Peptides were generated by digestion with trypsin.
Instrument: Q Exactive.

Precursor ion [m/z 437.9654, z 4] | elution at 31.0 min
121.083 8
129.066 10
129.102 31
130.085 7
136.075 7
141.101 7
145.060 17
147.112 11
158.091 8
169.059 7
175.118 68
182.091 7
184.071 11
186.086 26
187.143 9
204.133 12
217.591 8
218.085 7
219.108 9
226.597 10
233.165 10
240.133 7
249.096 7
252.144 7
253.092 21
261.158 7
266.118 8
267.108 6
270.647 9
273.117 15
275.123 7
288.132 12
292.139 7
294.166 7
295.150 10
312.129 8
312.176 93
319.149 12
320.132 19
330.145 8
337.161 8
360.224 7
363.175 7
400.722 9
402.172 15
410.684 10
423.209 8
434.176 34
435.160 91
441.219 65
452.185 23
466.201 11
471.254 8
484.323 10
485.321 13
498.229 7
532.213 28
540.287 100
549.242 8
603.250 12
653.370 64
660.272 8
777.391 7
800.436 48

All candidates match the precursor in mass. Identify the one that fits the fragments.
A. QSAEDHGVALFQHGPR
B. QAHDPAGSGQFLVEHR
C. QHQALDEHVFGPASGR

Final answer: B, QAHDPAGSGQFLVEHR.

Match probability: 99%
Assignments: 129.066 -> internal-AG; 145.060 -> internal-GS; 158.091 -> y1-17; 175.118 -> y1; 182.091 -> b2-18; 186.086 -> internal-GQ; 217.591 -> b4-18(2+); 218.085 -> b4-17(2+); 226.597 -> b4(2+); 233.165 -> internal-FL-28; 249.096 -> internal-EH-18; 253.092 -> internal-HD; 261.158 -> internal-FL; 266.118 -> b5-18(2+); 267.108 -> internal-EH; 270.647 -> y4(2+); 273.117 -> internal-SGQ; 275.123 -> b5(2+); 294.166 -> y2-18; 295.150 -> y2-17; 312.176 -> y2; 319.149 -> b3-18; 320.132 -> b3-17; 330.145 -> b7-18(2+); 337.161 -> b3; 360.224 -> internal-FLV; 400.722 -> y6(2+); 402.172 -> b9-18(2+); 423.209 -> y3-18; 434.176 -> b4-18; 435.160 -> b4-17; 441.219 -> y3; 452.185 -> b4; 466.201 -> b10-18(2+); 498.229 -> internal-PAGSGQ; 532.213 -> b5-17; 540.287 -> y4; 549.242 -> b5; 603.250 -> b6-17; 653.370 -> y5; 660.272 -> b7-17; 800.436 -> y6